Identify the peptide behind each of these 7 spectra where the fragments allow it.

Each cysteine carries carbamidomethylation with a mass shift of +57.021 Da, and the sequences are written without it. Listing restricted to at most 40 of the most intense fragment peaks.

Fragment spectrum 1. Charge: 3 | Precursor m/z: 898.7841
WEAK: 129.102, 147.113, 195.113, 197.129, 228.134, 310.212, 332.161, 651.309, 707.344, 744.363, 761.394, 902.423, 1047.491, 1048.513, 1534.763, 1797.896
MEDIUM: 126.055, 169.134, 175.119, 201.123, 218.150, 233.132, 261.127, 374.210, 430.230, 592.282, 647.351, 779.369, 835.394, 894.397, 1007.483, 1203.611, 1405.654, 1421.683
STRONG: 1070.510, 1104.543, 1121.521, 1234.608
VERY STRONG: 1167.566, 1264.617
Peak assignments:
ion	m/z
y1	147.113
y2	218.150
y4	430.230
y9	902.423
y11	1070.510
y12	1167.566
y13	1264.617
b6	651.309
b7	779.369
b8	894.397
b9	1007.483
b10	1121.521
b11	1234.608
y1-H2O	129.102
a2	201.123
PV-CO internal	169.134
PP internal	195.113
PV internal	197.129
LN internal	228.134
IPV internal	310.212
Sequence: DLADVHQDLNIPVPPPASAANEPN(+0.98)AK
Estimated probability: 98%
Alternatives: none

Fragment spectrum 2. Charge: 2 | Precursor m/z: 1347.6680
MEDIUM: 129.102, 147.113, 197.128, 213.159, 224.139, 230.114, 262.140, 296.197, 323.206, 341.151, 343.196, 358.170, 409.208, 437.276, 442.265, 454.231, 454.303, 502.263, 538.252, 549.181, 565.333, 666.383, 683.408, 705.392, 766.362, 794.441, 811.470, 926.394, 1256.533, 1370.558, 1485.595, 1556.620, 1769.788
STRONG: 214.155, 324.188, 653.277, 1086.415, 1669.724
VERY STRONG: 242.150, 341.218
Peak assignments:
ion	m/z
y1	147.113
y2	262.140
y3	409.208
y4	538.252
y5	653.277
y6	766.362
y7	926.394
y8	1086.415
y10	1256.533
y11	1370.558
y12	1485.595
y13	1556.620
y14	1669.724
b2	242.150
b3	341.218
b4	454.303
b6	683.408
b8	811.470
y1-H2O	129.102
b2-H2O	224.139
b3-H2O	323.206
b3-NH3	324.188
b4-NH3	437.276
b5-NH3	565.333
b6-NH3	666.383
b8-NH3	794.441
a2	214.155
LV internal	213.159
QT internal	230.114
LQT internal	343.196
QTGA internal	358.170
VLQT internal	442.265
CCID internal	549.181
Sequence: QLVLQTGALVLADNGICCIDEFDK isolated at M+2
Estimated probability: 99%
Alternatives: none

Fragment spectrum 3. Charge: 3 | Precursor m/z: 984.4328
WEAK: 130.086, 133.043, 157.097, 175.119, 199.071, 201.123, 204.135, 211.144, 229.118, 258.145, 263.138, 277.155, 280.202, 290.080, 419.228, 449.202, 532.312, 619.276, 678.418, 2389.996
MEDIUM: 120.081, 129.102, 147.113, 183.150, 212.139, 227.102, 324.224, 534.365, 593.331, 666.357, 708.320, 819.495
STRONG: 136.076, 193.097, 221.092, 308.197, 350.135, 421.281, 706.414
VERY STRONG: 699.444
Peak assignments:
ion	m/z
y1	147.113
y2	204.135
y6	708.320
y20	2389.996
b2	221.092
b3	350.135
b4	449.202
y1-H2O	129.102
y1-NH3	130.086
a2	193.097
immonium C(cam)	133.043
immonium Y	136.076
Sequence: GYEVLYLTEAVDEYCLSSLPEYDGK + a calcium ion in place of two protons (+37.947 Da) (site open)
Estimated probability: 40%
Alternatives: anything else - 60%

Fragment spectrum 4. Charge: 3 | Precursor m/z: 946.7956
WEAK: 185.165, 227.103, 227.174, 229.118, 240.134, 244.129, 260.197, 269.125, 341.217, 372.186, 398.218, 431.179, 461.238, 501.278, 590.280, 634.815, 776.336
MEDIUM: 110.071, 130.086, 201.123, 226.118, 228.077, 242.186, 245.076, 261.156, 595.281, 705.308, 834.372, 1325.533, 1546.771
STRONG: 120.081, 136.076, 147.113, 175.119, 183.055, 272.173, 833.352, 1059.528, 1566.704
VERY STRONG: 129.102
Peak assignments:
ion	m/z
y1	147.113
y2	261.156
y4	461.238
y5	590.280
y6	705.308
y7	776.336
y8	833.352
y10	1059.528
b2	242.186
b14	1566.704
y1-H2O	129.102
y1-NH3	130.086
y2-NH3	244.129
y3-H2O	372.186
SDLD internal	431.179
immonium Y	136.076
Sequence: IKPEYTEGAM(+15.99)SDLDLVIIGADEAENK isolated at M+1
Estimated probability: 90%
Alternatives: none

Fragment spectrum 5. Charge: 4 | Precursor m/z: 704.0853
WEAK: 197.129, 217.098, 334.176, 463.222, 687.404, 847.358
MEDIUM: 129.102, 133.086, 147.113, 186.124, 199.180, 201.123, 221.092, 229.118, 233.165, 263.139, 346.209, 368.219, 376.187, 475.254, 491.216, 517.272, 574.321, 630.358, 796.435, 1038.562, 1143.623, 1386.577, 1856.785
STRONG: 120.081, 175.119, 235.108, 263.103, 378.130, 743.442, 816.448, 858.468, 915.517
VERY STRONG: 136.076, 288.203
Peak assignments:
ion	m/z
y1	175.119
y2	288.203
y4	517.272
y5	630.358
y6	743.442
y7	858.468
b2	221.092
b3	334.176
b13	1386.577
b17	1856.785
immonium Y	136.076
Sequence: YGLAGESLEDALEIDQNVDLINDLR and a calcium ion in place of two protons (+37.947 Da), position not fixed by the fragments
Estimated probability: 40%
Alternatives: anything else - 60%

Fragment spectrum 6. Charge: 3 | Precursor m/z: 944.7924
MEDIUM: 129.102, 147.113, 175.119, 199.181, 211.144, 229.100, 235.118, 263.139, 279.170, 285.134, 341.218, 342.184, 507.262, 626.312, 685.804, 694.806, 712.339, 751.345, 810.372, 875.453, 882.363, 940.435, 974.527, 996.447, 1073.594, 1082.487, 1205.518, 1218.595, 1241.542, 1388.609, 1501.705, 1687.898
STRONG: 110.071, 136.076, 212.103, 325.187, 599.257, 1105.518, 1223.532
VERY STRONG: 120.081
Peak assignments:
ion	m/z
y2	279.170
y4	507.262
y9	1105.518
y10	1218.595
b7	810.372
b9	996.447
b12	1241.542
b13	1388.609
b13++	694.806
b14	1501.705
b14++	751.345
b12-H2O	1223.532
b13-H2O++	685.804
PN internal	212.103
PM internal	229.100
HP internal	235.118
FH internal	285.134
PML internal	342.184
immonium H	110.071
immonium F	120.081
Sequence: ETRPNPDGEGTSFLLIGQEFHPMLF
Estimated probability: 90%
Alternatives: none

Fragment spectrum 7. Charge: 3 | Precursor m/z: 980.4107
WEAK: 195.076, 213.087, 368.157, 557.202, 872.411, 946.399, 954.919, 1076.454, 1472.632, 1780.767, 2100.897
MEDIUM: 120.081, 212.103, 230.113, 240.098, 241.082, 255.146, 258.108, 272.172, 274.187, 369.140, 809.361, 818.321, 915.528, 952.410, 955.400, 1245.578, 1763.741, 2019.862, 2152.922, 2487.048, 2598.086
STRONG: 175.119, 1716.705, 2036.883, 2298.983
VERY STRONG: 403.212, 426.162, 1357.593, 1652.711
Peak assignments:
ion	m/z
y1	175.119
y2	272.172
y3	403.212
y6	809.361
y11	1357.593
y12	1472.632
y14	1716.705
y17	2100.897
b2	258.108
y2-NH3	255.146
y14-CH4SO	1652.711
y15-CH4SO	1780.767
y17-CH4SO	2036.883
y19-CH4SO	2298.983
y21-CH4SO	2487.048
b2-H2O	240.098
b2-NH3	241.082
b3-H2O	368.157
b3-NH3	369.140
b4-NH3	426.162
b5-NH3	557.202
b7-H2O	818.321
a2	230.113
immonium F	120.081
Sequence: QEQGMFDQQQPM(+15.99)DGGYRDQYDMPR isolated at M+3
Estimated probability: 85%
Alternatives: anything else - 15%

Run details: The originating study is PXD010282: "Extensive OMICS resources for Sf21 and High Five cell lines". The study covers Spodoptera frugiperda and Trichoplusia ni. Enzyme: trypsin. Fragments with a clear isotope pattern were recalculated as singly charged ions.